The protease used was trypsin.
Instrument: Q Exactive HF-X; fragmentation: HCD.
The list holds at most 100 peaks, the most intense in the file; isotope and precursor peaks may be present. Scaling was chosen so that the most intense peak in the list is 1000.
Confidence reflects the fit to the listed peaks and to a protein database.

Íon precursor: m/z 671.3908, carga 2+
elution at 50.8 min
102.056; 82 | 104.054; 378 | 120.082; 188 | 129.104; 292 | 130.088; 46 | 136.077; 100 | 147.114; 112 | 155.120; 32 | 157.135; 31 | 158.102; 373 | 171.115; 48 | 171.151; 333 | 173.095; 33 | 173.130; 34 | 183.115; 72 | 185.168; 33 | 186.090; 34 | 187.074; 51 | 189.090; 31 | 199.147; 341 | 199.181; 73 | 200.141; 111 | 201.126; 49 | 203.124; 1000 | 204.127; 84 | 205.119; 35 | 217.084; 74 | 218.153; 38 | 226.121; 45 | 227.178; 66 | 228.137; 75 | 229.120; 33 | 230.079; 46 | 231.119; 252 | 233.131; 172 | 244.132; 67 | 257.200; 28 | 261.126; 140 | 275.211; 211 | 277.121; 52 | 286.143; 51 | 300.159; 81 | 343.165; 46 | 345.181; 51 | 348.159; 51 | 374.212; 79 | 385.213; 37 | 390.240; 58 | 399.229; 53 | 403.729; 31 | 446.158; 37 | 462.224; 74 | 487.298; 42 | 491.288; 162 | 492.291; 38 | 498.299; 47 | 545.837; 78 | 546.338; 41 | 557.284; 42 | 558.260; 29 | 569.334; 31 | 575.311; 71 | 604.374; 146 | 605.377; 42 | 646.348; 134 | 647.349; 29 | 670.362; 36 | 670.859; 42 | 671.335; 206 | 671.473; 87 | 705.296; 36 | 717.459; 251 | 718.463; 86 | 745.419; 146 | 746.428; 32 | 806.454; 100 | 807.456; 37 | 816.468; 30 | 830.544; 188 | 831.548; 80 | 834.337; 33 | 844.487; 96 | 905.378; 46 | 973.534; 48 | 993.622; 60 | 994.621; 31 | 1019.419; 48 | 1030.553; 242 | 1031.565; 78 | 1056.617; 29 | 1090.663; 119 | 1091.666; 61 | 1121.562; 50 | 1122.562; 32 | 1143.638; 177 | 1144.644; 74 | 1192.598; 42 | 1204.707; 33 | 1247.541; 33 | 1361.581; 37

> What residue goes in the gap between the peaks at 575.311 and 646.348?
The spacing of 71.037 matches alanine (A), whose residue mass is 71.037.

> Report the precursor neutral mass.
Taking the proton mass 1.00728 off the m/z and then multiplying by 2 gives 1340.767 Da.

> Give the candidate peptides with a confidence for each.
VVIGEVVAIDEAK
Confidence in the match: 0.99

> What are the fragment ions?
imm E (102.056), y1-H2O+ (129.104), y1-NH3+ (130.088), y1+ (147.114), a2+ (171.151), b2+ (199.147), y2-H2O+ (200.141), y2-NH3+ (201.126), y2+ (218.153), int. GEV (286.143), int. IGE (300.159), int. GEVV (385.213), int. VIGE (399.229), y4+ (462.224), b5+ (498.299), y5+ (575.311), y6+ (646.348), y6+ isotope (647.349), y7+ (745.419), y7+ isotope (746.428), y8+ (844.487), y9+ (973.534), y10+ (1030.553), y10+ isotope (1031.565), y11+ (1143.638), y11+ isotope (1144.644)